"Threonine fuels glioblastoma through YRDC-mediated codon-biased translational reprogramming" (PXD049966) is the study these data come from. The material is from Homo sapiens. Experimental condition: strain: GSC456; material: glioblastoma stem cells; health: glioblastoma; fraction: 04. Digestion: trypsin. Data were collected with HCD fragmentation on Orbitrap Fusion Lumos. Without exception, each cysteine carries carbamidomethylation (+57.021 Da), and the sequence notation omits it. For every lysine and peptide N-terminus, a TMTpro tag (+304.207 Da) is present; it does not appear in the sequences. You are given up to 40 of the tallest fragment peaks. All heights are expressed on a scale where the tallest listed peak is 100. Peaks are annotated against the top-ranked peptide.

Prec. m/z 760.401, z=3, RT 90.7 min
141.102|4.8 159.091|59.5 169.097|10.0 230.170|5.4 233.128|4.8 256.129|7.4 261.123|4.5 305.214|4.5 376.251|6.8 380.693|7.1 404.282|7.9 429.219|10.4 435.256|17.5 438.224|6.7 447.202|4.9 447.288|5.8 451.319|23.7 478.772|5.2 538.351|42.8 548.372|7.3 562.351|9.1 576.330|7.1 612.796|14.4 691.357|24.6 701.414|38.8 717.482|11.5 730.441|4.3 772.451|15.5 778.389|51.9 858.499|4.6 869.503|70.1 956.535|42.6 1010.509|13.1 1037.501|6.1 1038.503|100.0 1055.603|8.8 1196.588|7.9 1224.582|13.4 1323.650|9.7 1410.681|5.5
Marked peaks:
- 451.319: y(1)
- 538.351: y(2)
- 701.414: y(3)
- 772.451: y(4)
- 869.503: y(5)
- 435.256: y(5)^2
- 956.535: y(6)
- 478.772: y(6)^2
- 1055.603: y(7)
- 376.251: b(1)
- 447.288: b(2)
- 576.330: b(3)
- 691.357: b(4)
- 778.389: b(5)
- 1038.503: b(7)
- 1224.582: b(8)
- 1323.650: b(9)
- 1410.681: b(10)
- 1010.509: a(7)
- 1196.588: a(8)
- 141.102: int PA-CO
- 169.097: int PA
- 233.128: int PY-CO
- 256.129: int SPA
- 261.123: int PY
- 447.202: int PYW
- 159.091: imm(W)
- 305.214: cleaved tag
Shortlist:
#1 AAEDSPYWVSPAYSK - confident, 99%
Share of listed intensity explained: 87%
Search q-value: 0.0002
Protein match: WD repeat-containing protein 70 (WDR70, Q9NW82)
Protein positions: 612-626
Protein's organism: Homo sapiens
Residues the ladder does not order: P6-Y7